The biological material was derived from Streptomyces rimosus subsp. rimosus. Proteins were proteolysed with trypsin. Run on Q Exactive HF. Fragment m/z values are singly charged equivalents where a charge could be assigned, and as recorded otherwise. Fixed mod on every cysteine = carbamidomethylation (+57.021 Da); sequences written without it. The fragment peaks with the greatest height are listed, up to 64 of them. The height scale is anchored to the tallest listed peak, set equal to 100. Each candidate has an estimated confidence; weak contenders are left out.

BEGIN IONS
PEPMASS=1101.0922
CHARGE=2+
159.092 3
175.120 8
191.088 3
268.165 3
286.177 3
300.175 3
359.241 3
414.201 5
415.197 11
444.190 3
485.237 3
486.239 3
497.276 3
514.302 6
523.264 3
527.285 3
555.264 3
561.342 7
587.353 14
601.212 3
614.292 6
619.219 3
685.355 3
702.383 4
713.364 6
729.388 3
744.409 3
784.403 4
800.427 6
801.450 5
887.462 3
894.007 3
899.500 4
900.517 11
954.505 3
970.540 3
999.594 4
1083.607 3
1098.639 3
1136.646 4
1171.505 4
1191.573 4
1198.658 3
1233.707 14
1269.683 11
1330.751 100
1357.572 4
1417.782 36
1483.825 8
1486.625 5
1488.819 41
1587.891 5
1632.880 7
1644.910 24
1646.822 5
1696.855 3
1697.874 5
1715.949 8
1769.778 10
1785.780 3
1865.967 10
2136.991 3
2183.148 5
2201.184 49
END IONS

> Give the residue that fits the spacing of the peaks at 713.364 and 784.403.
A gap of 71.039 fits alanine (A), residue mass 71.037.

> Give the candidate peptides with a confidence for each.
1. LWDAAGVASPPHVVVDVEALR	firm

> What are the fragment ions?
175.120 y1; 359.241 y3; 587.353 y5; 702.383 y6; 801.450 y7; 900.517 y8; 999.594 y9; 1136.646 y10; 1233.707 y11; 1330.751 y12; 1417.782 y13; 1488.819 y14; 1587.891 y15; 1644.910 y16; 1715.949 y17; 894.007 y18 2+; 300.175 b2; 415.197 b3; 486.239 b4; 614.292 b6; 713.364 b7; 784.403 b8; 685.355 y6-NH3; 2201.184 parent; 444.190 internal-WDAA; 159.092 imm W

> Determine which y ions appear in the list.
y1, y3, y5, y6, y7, y8, y9, y10, y11, y12, y13, y14, y15, y16, y17 and y18.

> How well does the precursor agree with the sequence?
Theory gives m/z 1101.0893; the error is then +2.6 ppm.

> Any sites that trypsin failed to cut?
No missed cleavages.